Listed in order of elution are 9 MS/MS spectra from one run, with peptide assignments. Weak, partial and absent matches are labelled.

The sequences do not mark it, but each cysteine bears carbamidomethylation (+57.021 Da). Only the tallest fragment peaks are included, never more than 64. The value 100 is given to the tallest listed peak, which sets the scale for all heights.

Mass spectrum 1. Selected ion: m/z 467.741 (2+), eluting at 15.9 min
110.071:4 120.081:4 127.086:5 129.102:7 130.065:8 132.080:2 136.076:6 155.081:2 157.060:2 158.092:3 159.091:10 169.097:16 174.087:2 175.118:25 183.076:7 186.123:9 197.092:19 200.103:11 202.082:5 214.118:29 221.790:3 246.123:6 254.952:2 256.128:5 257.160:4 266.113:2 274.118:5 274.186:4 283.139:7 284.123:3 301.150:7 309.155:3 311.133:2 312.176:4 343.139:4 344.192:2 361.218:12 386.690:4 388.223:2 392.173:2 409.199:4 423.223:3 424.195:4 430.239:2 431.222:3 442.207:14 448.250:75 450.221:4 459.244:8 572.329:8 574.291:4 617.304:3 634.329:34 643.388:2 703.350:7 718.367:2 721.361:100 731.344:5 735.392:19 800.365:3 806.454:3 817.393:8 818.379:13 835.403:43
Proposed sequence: VNSWSSVR
Match probability: 99%
Assignments:
- 175.118: y1+
- 274.186: y2+
- 361.218: y3+
- 448.250: y4+
- 634.329: y5+
- 721.361: y6+
- 835.403: y7+
- 214.118: b2+
- 301.150: b3+
- 158.092: y1-NH3+
- 257.160: y2-NH3+
- 344.192: y3-NH3+
- 430.239: y4-H2O+
- 431.222: y4-NH3+
- 617.304: y5-NH3+
- 309.155: y5-NH3++
- 703.350: y6-H2O+
- 817.393: y7-H2O+
- 818.379: y7-NH3+
- 409.199: y7-H2O++
- 197.092: b2-NH3+
- 283.139: b3-H2O+
- 284.123: b3-NH3+
- 186.123: a2+
- 174.087: internal NS-CO
- 202.082: internal NS
- 246.123: internal SW-CO
- 274.118: internal SW
- 159.091: Imm-W

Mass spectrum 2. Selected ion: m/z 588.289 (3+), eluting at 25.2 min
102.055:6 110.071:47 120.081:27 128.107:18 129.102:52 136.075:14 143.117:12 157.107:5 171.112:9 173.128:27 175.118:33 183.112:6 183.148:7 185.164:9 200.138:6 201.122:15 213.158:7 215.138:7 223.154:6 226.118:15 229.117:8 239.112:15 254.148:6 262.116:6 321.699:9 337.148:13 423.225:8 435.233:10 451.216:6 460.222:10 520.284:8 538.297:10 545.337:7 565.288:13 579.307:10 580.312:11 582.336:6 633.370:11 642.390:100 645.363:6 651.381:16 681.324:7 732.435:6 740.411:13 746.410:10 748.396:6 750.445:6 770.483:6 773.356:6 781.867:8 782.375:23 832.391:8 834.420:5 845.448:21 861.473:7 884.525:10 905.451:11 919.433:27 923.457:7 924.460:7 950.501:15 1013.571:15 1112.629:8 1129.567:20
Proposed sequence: VTGDFNPIHTSYNAAR
Match probability: 90%
Assignments:
- 175.118: y1+
- 681.324: y6+
- 782.375: y7+
- 919.433: y8+
- 460.222: y8++
- 1129.567: y10+
- 565.288: y10++
- 781.867: y14++
- 832.391: y15++
- 201.122: b2+
- 157.107: y1-H2O+
- 451.216: y8-H2O++
- 773.356: y14-NH3++
- 183.112: b2-H2O+
- 173.128: a2+
- 110.071: Imm-H
- 120.081: Imm-F
- 136.075: Imm-Y

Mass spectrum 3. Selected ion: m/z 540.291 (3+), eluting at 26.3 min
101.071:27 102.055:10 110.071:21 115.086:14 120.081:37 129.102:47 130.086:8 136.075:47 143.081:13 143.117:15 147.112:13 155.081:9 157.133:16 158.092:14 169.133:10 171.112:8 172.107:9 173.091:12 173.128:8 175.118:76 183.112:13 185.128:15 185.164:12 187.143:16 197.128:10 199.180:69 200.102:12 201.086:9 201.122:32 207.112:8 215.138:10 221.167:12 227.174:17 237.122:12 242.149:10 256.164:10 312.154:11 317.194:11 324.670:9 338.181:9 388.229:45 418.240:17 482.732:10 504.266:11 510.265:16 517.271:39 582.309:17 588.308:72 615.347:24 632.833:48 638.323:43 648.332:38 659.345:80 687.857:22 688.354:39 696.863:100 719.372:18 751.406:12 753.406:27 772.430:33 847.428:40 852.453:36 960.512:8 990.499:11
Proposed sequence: KSTPYAAQLAAEAAAR
Match probability: 99%
Assignments:
- 175.118: y1+
- 317.194: y3+
- 388.229: y4+
- 517.271: y5+
- 588.308: y6+
- 659.345: y7+
- 772.430: y8+
- 648.332: b6+
- 324.670: b6++
- 719.372: b7+
- 847.428: b8+
- 960.512: b9+
- 158.092: y1-NH3+
- 256.164: internal LAA
- 101.071: Imm-Q
- 102.055: Imm-E
- 136.075: Imm-Y

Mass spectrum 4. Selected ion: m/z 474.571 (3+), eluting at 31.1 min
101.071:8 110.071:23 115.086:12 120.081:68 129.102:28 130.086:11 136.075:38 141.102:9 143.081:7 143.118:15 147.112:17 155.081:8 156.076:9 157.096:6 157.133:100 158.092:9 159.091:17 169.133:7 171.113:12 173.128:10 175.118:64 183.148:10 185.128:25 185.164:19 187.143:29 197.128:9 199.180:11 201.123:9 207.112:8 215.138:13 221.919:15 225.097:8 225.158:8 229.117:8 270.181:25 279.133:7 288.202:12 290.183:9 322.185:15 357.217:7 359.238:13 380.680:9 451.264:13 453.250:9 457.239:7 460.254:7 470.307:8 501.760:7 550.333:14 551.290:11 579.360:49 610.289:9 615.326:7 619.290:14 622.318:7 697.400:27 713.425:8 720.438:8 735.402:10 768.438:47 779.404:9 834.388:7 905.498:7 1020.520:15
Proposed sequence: AIGCDHAFVYLR
Match probability: 99%
Assignments:
- 175.118: y1+
- 288.202: y2+
- 451.264: y3+
- 550.333: y4+
- 697.400: y5+
- 768.438: y6+
- 905.498: y7+
- 453.250: y7++
- 1020.520: y8+
- 619.290: y10++
- 185.128: b2+
- 158.092: y1-NH3+
- 501.760: y8-H2O++
- 610.289: y10-H2O++
- 157.133: a2+
- 143.118: internal IG-CO
- 171.113: internal IG
- 110.071: Imm-H
- 120.081: Imm-F
- 136.075: Imm-Y

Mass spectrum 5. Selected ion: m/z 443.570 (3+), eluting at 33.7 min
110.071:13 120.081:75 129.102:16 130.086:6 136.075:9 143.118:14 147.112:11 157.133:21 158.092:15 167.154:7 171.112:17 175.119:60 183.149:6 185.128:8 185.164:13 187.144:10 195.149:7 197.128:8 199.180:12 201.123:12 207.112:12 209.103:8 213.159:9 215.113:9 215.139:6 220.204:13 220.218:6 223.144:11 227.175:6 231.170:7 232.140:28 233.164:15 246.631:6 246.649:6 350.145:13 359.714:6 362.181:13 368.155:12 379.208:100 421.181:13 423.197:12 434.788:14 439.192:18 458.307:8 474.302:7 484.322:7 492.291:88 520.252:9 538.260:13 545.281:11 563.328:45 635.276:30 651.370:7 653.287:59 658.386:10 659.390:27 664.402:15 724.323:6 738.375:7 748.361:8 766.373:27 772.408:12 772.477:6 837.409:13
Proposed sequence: ETHAVDIALFGR
Match probability: 99%
Assignments:
- 175.119: y1+
- 232.140: y2+
- 379.208: y3+
- 492.291: y4+
- 246.649: y4++
- 563.328: y5+
- 368.155: b3+
- 439.192: b4+
- 538.260: b5+
- 653.287: b6+
- 766.373: b7+
- 837.409: b8+
- 158.092: y1-NH3+
- 215.113: y2-NH3+
- 362.181: y3-NH3+
- 659.390: y6-NH3+
- 350.145: b3-H2O+
- 421.181: b4-H2O+
- 520.252: b5-H2O+
- 635.276: b6-H2O+
- 748.361: b7-H2O+
- 738.375: a7+
- 143.118: internal AV-CO
- 157.133: internal IA-CO
- 171.112: internal AV
- 185.128: internal IA
- 209.103: internal HA
- 423.197: internal HAVD
- 110.071: Imm-H
- 120.081: Imm-F

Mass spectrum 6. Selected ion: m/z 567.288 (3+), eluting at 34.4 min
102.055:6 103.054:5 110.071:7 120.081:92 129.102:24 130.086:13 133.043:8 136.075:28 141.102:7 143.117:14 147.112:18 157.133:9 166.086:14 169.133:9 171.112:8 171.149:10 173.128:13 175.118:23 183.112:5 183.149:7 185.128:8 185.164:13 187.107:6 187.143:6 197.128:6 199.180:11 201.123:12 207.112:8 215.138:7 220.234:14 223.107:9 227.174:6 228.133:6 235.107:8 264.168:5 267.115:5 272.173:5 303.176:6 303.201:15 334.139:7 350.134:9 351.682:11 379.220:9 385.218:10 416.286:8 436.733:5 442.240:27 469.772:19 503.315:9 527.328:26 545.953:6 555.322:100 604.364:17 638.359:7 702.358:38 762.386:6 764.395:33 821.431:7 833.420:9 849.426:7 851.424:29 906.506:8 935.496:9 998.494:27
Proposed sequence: RIDGIM(+15.99)FSCTSLGVK
Match probability: 50%
Lower-ranked matches: RIDGLM(+15.99)FSCTSLGVK (50%)
I/L variants: identical fragment masses.
Assignments under the best match:
- 147.112: y1+
- 303.201: y3+
- 416.286: y4+
- 503.315: y5+
- 604.364: y6+
- 764.395: y7+
- 851.424: y8+
- 998.494: y9+
- 385.218: b3+
- 442.240: b4+
- 555.322: b5+
- 702.358: b6+
- 351.682: b6++
- 849.426: b7+
- 129.102: y1-H2O+
- 130.086: y1-NH3+
- 833.420: y8-H2O+
- 638.359: b6-CH4SO+
- 527.328: a5+
- 821.431: a7+
- 545.953: precursor-CH4SO+++
- 143.117: internal GI-CO
- 171.112: internal GI
- 173.128: internal SL-CO
- 183.112: internal SL-H2O
- 201.123: internal SL
- 207.112: internal FS-CO
- 235.107: internal FS
- 120.081: Imm-F
- 133.043: Imm-C(cam)

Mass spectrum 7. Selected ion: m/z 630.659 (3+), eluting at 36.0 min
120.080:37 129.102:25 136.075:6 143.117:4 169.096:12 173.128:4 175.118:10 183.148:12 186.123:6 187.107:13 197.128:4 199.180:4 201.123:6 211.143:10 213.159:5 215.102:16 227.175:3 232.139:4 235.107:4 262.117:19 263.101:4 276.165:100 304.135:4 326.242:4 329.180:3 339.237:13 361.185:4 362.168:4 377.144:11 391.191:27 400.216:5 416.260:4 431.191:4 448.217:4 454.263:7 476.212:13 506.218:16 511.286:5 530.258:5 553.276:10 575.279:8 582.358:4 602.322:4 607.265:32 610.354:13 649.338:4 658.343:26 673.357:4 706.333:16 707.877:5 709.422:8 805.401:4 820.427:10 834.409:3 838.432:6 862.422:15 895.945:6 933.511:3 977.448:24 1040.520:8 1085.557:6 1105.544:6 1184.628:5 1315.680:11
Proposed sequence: VDFNVPLKDGVVTDDTR
Match probability: 99%
Assignments:
- 175.118: y1+
- 276.165: y2+
- 391.191: y3+
- 506.218: y4+
- 607.265: y5+
- 304.135: y5++
- 706.333: y6+
- 805.401: y7+
- 862.422: y8+
- 977.448: y9+
- 1105.544: y10+
- 553.276: y10++
- 1315.680: y12+
- 658.343: y12++
- 707.877: y13++
- 838.432: y15++
- 895.945: y16++
- 215.102: b2+
- 362.168: b3+
- 476.212: b4+
- 575.279: b5+
- 1085.557: b10+
- 1184.628: b11+
- 649.338: y12-H2O++
- 187.107: a2+
- 448.217: a4+
- 173.128: internal VT-CO
- 183.148: internal PL-CO
- 197.128: internal VP
- 201.123: internal VT
- 211.143: internal PL
- 235.107: internal DF-CO
- 262.117: internal FN
- 263.101: internal DF
- 339.237: internal PLK
- 361.185: internal FNV
- 377.144: internal DFN
- 400.216: internal KDGV
- 454.263: internal PLKD
- 511.286: internal PLKDG
- 610.354: internal PLKDGV
- 120.080: Imm-F

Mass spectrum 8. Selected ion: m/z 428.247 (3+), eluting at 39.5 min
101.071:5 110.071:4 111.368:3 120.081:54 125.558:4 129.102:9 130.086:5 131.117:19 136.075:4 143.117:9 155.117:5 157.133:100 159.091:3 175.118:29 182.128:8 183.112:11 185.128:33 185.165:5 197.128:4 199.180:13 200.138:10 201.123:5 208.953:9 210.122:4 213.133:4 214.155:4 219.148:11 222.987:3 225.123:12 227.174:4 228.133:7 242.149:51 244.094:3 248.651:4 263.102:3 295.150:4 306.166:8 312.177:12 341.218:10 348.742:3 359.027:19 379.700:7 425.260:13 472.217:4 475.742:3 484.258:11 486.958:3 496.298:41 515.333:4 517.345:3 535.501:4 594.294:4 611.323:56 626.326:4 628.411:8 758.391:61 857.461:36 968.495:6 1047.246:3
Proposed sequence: AILQVFDAIHR
Match probability: 99%
Assignments:
- 175.118: y1+
- 312.177: y2+
- 425.260: y3+
- 213.133: y3++
- 496.298: y4+
- 248.651: y4++
- 611.323: y5+
- 306.166: y5++
- 758.391: y6+
- 379.700: y6++
- 857.461: y7+
- 185.128: b2+
- 295.150: y2-NH3+
- 594.294: y5-NH3+
- 968.495: y8-NH3+
- 484.258: y8-H2O++
- 157.133: a2+
- 199.180: internal IL-CO
- 200.138: internal QV-CO
- 214.155: internal LQ-CO
- 227.174: internal IL
- 228.133: internal QV
- 242.149: internal LQ
- 263.102: internal FD
- 341.218: internal LQV
- 101.071: Imm-Q
- 110.071: Imm-H
- 120.081: Imm-F

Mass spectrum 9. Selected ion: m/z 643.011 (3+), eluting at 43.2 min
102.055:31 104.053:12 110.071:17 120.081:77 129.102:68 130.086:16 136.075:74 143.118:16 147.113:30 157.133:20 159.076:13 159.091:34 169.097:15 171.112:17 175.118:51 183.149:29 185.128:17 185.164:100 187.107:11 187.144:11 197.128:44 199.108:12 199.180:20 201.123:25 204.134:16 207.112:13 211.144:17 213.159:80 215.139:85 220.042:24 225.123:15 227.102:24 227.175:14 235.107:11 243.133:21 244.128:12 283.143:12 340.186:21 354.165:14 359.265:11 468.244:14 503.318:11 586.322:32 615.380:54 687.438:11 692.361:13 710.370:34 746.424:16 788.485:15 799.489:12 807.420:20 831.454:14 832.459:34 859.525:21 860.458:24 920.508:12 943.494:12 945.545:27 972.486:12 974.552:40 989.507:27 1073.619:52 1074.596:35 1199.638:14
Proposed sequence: EIELKDPIENMGAQLVK
Match probability: 99%
Assignments:
- 147.113: y1+
- 359.265: y3+
- 615.380: y6+
- 746.424: y7+
- 860.458: y8+
- 989.507: y9+
- 1199.638: y11+
- 243.133: b2+
- 129.102: y1-H2O+
- 130.086: y1-NH3+
- 972.486: y9-NH3+
- 225.123: b2-H2O+
- 354.165: b3-H2O+
- 710.370: b6-H2O+
- 807.420: b7-H2O+
- 920.508: b8-H2O+
- 102.055: a1+
- 215.139: a2+
- 340.186: internal PIE
- 104.053: Imm-M

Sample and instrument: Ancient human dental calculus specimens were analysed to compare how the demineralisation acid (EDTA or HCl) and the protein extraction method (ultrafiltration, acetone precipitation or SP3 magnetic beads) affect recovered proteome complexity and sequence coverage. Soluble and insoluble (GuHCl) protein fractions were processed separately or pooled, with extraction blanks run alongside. The sample: organism: Homo sapiens; material: ancient dental calculus; protein fraction: insoluble (GuHCl). For digestion, trypsin was used.